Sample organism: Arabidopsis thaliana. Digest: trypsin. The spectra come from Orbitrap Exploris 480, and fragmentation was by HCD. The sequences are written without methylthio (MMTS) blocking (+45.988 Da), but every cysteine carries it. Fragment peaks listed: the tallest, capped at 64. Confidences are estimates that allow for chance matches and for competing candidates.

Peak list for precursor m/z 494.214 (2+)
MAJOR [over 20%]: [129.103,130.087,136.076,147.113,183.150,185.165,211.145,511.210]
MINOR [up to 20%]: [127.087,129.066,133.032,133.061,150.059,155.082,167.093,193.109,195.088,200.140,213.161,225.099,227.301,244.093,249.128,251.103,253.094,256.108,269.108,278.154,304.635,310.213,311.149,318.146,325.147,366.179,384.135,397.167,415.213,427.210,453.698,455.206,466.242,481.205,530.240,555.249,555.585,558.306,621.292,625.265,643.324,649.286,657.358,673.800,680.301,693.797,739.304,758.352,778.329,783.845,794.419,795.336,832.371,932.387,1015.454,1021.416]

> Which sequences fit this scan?
1. HMQNPMVM | 0.99

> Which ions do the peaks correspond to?
150.059 y1, 249.128 y2, 256.108 b4²⁺, 269.108 b2, 304.635 b5²⁺, 397.167 b3, 511.210 b4, 739.304 b6

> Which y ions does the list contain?
y1 and y2.

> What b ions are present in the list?
b2, b3, b4, b5 and b6.

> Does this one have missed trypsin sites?
Count: 0.